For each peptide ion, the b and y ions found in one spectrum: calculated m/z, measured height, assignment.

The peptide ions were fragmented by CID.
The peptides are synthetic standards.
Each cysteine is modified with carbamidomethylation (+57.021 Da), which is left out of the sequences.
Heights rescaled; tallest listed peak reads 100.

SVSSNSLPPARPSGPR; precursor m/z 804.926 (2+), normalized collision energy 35
272.1717   5 [y_2]
274.1397   8 [b_3]
329.1932   6 [y_3]
361.1718   2 [b_4]
416.2252   6 [y_4]
419.2381   4 [y_8++]
467.7645   99 [y_9++]
475.2147   5 [b_5]
513.2780   97 [y_5]
524.3065   35 [y_10++]
562.2467   24 [b_6]
567.8226   27 [y_11++]
597.3173   100 [b_12++]
624.8440   15 [y_12++]
668.3600   27 [y_13++]
669.3441   16 [b_14++]
669.3791   16 [y_6]
675.3308   5 [b_7]
711.8760   50 [y_14++]
740.4162   5 [y_7]
761.4102   31 [y_15++]
837.4689   9 [y_8]
934.5217   81 [y_9]
940.4734   5 [b_10]
1047.6058   7 [y_10]
1096.5746   56 [b_11]
1134.6378   6 [y_11]
1193.6273   2 [b_12]
1248.6808   3 [y_12]
1280.6593   10 [b_13]
1335.7128   1 [y_13]
1337.6808   13 [b_14]
1422.7448   1 [y_14]
1434.7335   15 [b_15]

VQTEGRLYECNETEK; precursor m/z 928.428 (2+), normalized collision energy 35
276.1554   3 [y_2]
329.1819   2 [b_3]
377.2031   22 [y_3]
455.1846   1 [y_7++]
458.2245   3 [b_4]
474.2509   1 [b_8++]
506.2457   5 [y_4]
515.2460   3 [b_5]
620.2886   12 [y_5]
671.3088   21 [y_10++]
671.3471   21 [b_6]
675.8090   2 [b_11++]
699.8195   42 [y_11++]
740.3303   10 [b_12++]
764.3408   11 [y_12++]
780.3193   53 [y_6]
784.4312   20 [b_7]
790.8541   4 [b_13++]
814.8647   32 [y_13++]
855.3754   8 [b_14++]
878.8940   11 [y_14++]
909.3618   30 [y_7]
947.4945   50 [b_8]
1072.4252   18 [y_8]
1076.5371   100 [b_9]
1185.5093   21 [y_9]
1236.5677   23 [b_10]
1341.6104   2 [y_10]
1350.6107   24 [b_11]
1398.6318   19 [y_11]
1479.6533   67 [b_12]
1527.6744   3 [y_12]
1580.7009   29 [b_13]
1628.7220   16 [y_13]
1709.7435   36 [b_14]
1756.7806   1 [y_14]

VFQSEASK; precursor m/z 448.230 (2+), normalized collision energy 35
147.1128   1 [y_1]
217.6159   1 [y_4++]
234.1448   2 [y_2]
247.1441   30 [b_2]
261.1319   1 [y_5++]
305.1819   2 [y_3]
325.1612   4 [y_6++]
375.2027   9 [b_3]
398.6954   11 [y_7++]
434.2245   3 [y_4]
462.2347   8 [b_4]
521.2566   28 [y_5]
591.2773   1 [b_5]
649.3151   100 [y_6]
662.3144   2 [b_6]
749.3464   1 [b_7]
796.3835   10 [y_7]